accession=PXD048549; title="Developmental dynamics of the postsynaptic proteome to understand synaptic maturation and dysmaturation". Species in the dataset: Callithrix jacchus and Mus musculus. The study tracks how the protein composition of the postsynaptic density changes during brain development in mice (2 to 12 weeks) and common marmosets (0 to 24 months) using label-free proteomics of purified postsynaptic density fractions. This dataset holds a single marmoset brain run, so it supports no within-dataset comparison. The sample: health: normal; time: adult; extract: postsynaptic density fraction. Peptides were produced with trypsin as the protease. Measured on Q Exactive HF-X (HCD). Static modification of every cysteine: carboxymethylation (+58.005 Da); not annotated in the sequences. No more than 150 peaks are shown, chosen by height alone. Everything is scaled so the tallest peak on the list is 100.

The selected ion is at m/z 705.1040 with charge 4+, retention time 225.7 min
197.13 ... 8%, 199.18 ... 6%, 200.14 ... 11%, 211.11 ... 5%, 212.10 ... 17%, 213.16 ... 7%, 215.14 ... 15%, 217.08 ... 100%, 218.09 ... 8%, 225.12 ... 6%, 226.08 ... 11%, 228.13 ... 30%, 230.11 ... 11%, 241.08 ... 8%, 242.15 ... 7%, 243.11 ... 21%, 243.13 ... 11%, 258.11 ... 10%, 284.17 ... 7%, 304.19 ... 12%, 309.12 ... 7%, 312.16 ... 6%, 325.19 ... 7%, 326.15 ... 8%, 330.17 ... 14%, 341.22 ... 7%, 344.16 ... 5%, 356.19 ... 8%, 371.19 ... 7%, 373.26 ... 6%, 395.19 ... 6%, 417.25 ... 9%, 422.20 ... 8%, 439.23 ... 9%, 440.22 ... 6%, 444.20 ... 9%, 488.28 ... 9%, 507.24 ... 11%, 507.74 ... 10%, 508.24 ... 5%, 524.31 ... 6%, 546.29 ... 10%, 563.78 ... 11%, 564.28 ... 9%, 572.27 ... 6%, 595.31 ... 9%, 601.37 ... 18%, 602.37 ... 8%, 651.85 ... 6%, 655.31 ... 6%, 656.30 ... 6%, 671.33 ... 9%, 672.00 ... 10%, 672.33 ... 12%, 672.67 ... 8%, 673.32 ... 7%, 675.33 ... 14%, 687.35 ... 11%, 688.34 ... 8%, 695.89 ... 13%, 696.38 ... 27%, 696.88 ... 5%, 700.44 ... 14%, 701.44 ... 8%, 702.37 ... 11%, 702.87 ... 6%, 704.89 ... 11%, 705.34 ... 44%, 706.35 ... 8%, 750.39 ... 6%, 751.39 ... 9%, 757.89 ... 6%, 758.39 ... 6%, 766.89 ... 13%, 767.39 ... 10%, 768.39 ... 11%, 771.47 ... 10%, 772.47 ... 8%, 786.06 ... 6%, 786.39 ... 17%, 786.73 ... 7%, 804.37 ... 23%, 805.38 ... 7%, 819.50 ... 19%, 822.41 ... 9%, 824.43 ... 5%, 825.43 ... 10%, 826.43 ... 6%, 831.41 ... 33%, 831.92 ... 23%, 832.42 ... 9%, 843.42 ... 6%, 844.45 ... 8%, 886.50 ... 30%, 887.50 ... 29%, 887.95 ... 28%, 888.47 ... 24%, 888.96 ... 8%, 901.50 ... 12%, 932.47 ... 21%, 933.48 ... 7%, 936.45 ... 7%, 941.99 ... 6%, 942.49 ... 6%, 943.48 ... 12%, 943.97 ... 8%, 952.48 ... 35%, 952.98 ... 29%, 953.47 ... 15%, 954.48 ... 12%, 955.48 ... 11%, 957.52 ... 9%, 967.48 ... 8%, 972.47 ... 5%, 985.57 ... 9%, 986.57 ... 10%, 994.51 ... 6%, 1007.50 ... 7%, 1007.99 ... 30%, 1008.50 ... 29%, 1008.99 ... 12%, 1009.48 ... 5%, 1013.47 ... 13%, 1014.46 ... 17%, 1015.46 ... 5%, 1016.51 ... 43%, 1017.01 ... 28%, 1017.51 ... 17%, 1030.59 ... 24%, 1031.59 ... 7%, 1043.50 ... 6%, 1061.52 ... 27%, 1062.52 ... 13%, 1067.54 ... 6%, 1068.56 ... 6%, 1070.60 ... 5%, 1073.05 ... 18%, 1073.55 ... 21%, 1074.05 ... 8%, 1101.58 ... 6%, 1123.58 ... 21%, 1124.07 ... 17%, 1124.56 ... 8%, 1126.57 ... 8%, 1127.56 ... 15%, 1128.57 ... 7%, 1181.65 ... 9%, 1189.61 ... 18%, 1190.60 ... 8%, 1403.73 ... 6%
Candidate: SELNQTIQELEETLKEKEEEIER [99%]
Modified residues: none | Elemental formula: C118H197N31O48 | Theoretical neutral mass: 2816.3927 Da | Backbone bonds with an ion: 19 of 22 | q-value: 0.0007 | Species: Callithrix jacchus | Order not fixed by the main ion series: S1-E2, I21-R23
Matched peaks:
y3: 417.25
y4: 546.29
y5: 675.33
y6: 804.37
y7: 932.47
y8: 1061.52
y9: 1189.61
y9++: 595.31
y10++: 651.85
y11: 1403.73
y11++: 702.37
y12++: 766.89
y13++: 831.41
y14++: 887.95
y15++: 952.48
y16++: 1016.51
y17++: 1073.05
y18++: 1123.58
b2: 217.08
b3: 330.17
b4: 444.20
b5: 572.27
b7: 786.39
b9: 1043.50
b16++: 943.48
b17+++: 672.00
y12-H2O++: 757.89
y12-NH3++: 758.39
y13-H2O++: 822.41
y16-H2O++: 1007.50
y16-NH3++: 1007.99
b3-H2O: 312.16
b6-H2O: 655.31
b6-NH3: 656.30
b7-H2O: 768.39
b19-H2O++: 1127.56
internal-TI-H2O: 197.13
internal-LN-CO: 200.14
internal-QT-H2O: 212.10
internal-TI: 215.14
internal-EL-H2O: 225.12
internal-LN: 228.13
internal-QT: 230.11
internal-IQ: 242.15
internal-NQ: 243.11
internal-EL: 243.13
internal-QE: 258.11
internal-NQT-H2O: 326.15
internal-NQT: 344.16
internal-LNQ: 356.19
internal-IQE: 371.19
b2 13C: 218.09
y11++ 13C: 702.87
y12++ 13C: 767.39
y13++ 13C: 831.92
y13++ 13C2: 832.42
y15++ 13C: 952.98
y15++ 13C2: 953.47
y16-NH3++ 13C: 1008.50
y16-NH3++ 13C2: 1008.99
y16++ 13C: 1017.01
y16++ 13C2: 1017.51
y8 13C: 1062.52
y17++ 13C: 1073.55
y17++ 13C2: 1074.05
y18++ 13C: 1124.07